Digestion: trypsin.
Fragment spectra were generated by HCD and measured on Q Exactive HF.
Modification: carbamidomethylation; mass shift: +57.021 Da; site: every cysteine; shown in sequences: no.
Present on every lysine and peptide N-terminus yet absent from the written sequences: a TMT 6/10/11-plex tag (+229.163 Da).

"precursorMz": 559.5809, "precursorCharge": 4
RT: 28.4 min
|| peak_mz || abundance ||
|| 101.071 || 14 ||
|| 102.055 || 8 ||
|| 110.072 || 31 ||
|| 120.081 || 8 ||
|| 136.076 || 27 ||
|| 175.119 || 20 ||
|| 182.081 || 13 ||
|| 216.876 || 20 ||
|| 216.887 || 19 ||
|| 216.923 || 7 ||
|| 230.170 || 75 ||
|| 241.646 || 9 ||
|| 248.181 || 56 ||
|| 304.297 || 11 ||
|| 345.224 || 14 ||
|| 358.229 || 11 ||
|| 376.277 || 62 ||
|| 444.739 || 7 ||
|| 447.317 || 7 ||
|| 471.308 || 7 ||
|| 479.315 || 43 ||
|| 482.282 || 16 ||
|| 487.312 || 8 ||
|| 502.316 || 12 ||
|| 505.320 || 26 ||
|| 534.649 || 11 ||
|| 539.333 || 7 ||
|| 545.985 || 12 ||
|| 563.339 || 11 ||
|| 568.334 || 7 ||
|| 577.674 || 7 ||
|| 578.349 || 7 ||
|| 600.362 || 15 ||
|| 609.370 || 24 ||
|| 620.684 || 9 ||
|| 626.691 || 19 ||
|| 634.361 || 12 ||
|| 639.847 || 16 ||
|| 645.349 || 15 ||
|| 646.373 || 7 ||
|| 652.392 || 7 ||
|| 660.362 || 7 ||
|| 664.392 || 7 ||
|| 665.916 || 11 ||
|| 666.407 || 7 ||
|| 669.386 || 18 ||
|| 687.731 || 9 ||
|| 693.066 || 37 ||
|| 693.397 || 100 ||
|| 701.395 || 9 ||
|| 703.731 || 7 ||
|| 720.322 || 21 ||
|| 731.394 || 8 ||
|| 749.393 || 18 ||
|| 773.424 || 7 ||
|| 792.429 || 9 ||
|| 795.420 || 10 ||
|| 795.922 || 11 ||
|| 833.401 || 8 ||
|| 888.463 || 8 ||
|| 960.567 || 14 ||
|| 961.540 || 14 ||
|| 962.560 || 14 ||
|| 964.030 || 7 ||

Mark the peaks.
y1 +K (376.277), y2 +E (505.320), y3 +E (634.361), y4 +D (749.393), y8^2 (639.847), y9^3 +K (545.985), y11^3 +LE (626.691), b1 +Q (358.229), b2 +L (471.308), b3 +E (600.362), b4^2 +K (479.315), b6^2 +PY (609.370), b7^2 +I (665.916), b9^3 +RD (534.649), b10^3 +E (577.674), b11^3 +E (620.684), y2-H2O (487.312), y5-NH3 (888.463), y5-NH3^2 (444.739), imm(Q) (101.071), imm(E) (102.055), imm(Y) (136.076), whole tag (230.170)

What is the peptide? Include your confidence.
QLEKPYIRDEEK (99%)

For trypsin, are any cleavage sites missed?
The enzyme failed to cut after R8, giving a count of 1.